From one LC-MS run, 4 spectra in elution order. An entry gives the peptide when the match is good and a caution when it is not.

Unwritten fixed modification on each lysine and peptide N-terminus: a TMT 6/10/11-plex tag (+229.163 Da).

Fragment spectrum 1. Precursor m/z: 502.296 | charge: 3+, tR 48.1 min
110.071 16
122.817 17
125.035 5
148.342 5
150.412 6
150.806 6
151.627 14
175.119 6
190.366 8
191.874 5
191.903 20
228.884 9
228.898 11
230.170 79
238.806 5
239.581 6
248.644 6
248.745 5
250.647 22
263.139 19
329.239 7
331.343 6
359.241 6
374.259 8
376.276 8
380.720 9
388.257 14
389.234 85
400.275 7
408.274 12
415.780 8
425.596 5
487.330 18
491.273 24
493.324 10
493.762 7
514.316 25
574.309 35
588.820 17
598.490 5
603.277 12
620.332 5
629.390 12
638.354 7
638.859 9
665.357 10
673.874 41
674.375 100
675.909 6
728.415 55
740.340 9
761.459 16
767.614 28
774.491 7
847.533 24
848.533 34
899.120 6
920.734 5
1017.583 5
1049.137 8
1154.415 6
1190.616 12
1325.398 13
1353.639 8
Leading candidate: VANVDMNRK
Confidence in the match: low, 60%
Alternative assignments: none of these - low, 40%
Fragment ions:
110.071 16 unassigned
122.817 17 unassigned
125.035 5 unassigned
148.342 5 unassigned
150.412 6 unassigned
150.806 6 unassigned
151.627 14 unassigned
175.119 6 unassigned
190.366 8 unassigned
191.874 5 unassigned
191.903 20 unassigned
228.884 9 unassigned
228.898 11 unassigned
230.170 79 whole tag
238.806 5 unassigned
239.581 6 unassigned
248.644 6 unassigned
248.745 5 unassigned
250.647 22 unassigned
263.139 19 unassigned
329.239 7 b1
331.343 6 unassigned
359.241 6 unassigned
374.259 8 unassigned
376.276 8 y1
380.720 9 y4-NH3++
388.257 14 unassigned
389.234 85 y4++
400.275 7 b2
408.274 12 unassigned
415.780 8 unassigned
425.596 5 unassigned
487.330 18 unassigned
491.273 24 unassigned
493.324 10 unassigned
493.762 7 unassigned
514.316 25 b3
574.309 35 unassigned
588.820 17 y8++
598.490 5 unassigned
603.277 12 unassigned
620.332 5 unassigned
629.390 12 y3-NH3
638.354 7 unassigned
638.859 9 unassigned
665.357 10 unassigned
673.874 41 unassigned
674.375 100 unassigned
675.909 6 unassigned
728.415 55 b5
740.340 9 unassigned
761.459 16 unassigned
767.614 28 unassigned
774.491 7 unassigned
847.533 24 unassigned
848.533 34 unassigned
899.120 6 unassigned
920.734 5 unassigned
1017.583 5 unassigned
1049.137 8 unassigned
1154.415 6 unassigned
1190.616 12 unassigned
1325.398 13 unassigned
1353.639 8 unassigned

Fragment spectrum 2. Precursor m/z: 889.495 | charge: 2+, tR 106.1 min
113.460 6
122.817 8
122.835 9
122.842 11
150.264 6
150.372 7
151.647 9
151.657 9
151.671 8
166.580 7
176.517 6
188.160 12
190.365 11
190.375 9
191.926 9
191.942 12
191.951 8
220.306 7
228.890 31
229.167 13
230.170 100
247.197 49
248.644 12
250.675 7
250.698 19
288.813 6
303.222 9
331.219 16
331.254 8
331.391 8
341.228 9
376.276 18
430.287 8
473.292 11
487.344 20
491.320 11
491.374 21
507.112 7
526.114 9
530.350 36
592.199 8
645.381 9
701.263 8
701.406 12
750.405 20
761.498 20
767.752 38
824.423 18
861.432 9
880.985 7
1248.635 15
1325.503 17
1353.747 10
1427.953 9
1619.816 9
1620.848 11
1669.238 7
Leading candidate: TVGVDFEGVDGPK
Confidence in the match: high, 85%
Alternative assignments: none of these - very low, 15%
Calculated monoisotopic mass: 1776.9664 Da | Share of listed intensity explained: 28%
Fragment ions:
113.460 6 unassigned
122.817 8 unassigned
122.835 9 unassigned
122.842 11 unassigned
150.264 6 unassigned
150.372 7 unassigned
151.647 9 unassigned
151.657 9 unassigned
151.671 8 unassigned
166.580 7 unassigned
176.517 6 unassigned
188.160 12 unassigned
190.365 11 unassigned
190.375 9 unassigned
191.926 9 unassigned
191.942 12 unassigned
191.951 8 unassigned
220.306 7 unassigned
228.890 31 unassigned
229.167 13 unassigned
230.170 100 whole tag
247.197 49 unassigned
248.644 12 unassigned
250.675 7 unassigned
250.698 19 unassigned
288.813 6 unassigned
303.222 9 a1
331.219 16 b1
331.254 8 unassigned
331.391 8 unassigned
341.228 9 unassigned
376.276 18 y1
430.287 8 b2
473.292 11 unassigned
487.344 20 unassigned
491.320 11 unassigned
491.374 21 unassigned
507.112 7 unassigned
526.114 9 unassigned
530.350 36 y3
592.199 8 unassigned
645.381 9 y4
701.263 8 unassigned
701.406 12 b5
750.405 20 unassigned
761.498 20 unassigned
767.752 38 unassigned
824.423 18 unassigned
861.432 9 unassigned
880.985 7 precursor-NH3++
1248.635 15 b10
1325.503 17 unassigned
1353.747 10 unassigned
1427.953 9 unassigned
1619.816 9 unassigned
1620.848 11 unassigned
1669.238 7 unassigned

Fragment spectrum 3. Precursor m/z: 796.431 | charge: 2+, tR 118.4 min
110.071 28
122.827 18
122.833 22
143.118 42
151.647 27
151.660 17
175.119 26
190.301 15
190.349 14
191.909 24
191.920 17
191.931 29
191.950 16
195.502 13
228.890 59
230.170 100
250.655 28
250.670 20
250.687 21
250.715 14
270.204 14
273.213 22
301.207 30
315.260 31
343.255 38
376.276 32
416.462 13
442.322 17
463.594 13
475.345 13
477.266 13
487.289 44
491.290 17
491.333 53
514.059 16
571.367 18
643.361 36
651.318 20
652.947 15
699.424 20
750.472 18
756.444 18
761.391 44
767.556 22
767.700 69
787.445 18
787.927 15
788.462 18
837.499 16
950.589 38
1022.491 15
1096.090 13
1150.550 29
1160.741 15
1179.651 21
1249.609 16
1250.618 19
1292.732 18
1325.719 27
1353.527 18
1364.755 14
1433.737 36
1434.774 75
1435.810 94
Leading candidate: LVEQIEQFSNR
Confidence in the match: moderate, 65%
Alternative assignments: none of these - very low, 35%
Fragment ions:
110.071 28 unassigned
122.827 18 unassigned
122.833 22 unassigned
143.118 42 unassigned
151.647 27 unassigned
151.660 17 unassigned
175.119 26 y1
190.301 15 unassigned
190.349 14 unassigned
191.909 24 unassigned
191.920 17 unassigned
191.931 29 unassigned
191.950 16 unassigned
195.502 13 unassigned
228.890 59 unassigned
230.170 100 whole tag
250.655 28 unassigned
250.670 20 unassigned
250.687 21 unassigned
250.715 14 unassigned
270.204 14 unassigned
273.213 22 unassigned
301.207 30 unassigned
315.260 31 a1
343.255 38 b1
376.276 32 unassigned
416.462 13 unassigned
442.322 17 b2
463.594 13 unassigned
475.345 13 unassigned
477.266 13 unassigned
487.289 44 unassigned
491.290 17 unassigned
491.333 53 unassigned
514.059 16 unassigned
571.367 18 b3
643.361 36 unassigned
651.318 20 y5
652.947 15 unassigned
699.424 20 b4
750.472 18 unassigned
756.444 18 unassigned
761.391 44 unassigned
767.556 22 unassigned
767.700 69 unassigned
787.445 18 unassigned
787.927 15 precursor-NH3++
788.462 18 unassigned
837.499 16 unassigned
950.589 38 unassigned
1022.491 15 unassigned
1096.090 13 unassigned
1150.550 29 y9
1160.741 15 unassigned
1179.651 21 unassigned
1249.609 16 y10
1250.618 19 y10 isotope
1292.732 18 unassigned
1325.719 27 unassigned
1353.527 18 unassigned
1364.755 14 unassigned
1433.737 36 unassigned
1434.774 75 unassigned
1435.810 94 unassigned

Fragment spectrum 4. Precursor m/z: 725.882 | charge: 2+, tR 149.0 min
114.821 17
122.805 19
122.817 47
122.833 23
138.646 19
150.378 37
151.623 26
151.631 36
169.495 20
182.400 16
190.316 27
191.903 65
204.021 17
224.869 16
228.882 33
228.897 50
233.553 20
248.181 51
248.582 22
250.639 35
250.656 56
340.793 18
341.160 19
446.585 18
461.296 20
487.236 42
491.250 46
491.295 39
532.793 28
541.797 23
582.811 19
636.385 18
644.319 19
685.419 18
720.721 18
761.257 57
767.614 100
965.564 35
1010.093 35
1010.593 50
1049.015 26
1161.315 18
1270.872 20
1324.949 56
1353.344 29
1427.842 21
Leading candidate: unknown

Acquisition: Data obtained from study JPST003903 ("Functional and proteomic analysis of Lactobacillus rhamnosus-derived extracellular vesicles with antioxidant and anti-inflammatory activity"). Material from Lacticaseibacillus rhamnosus was analysed. Conditions of this sample: strain: BS-Pro-8 (KCTC 15876BP); material: bacterial vesicles (extracellular vesicles and cell-derived vesicles, pooled); method: TMT 6-plex, nano-LC C18, Orbitrap Exploris 480; tmt channels: extracellular vesicles and cell-derived vesicles. Digestion protease: trypsin. Dissociation method: HCD.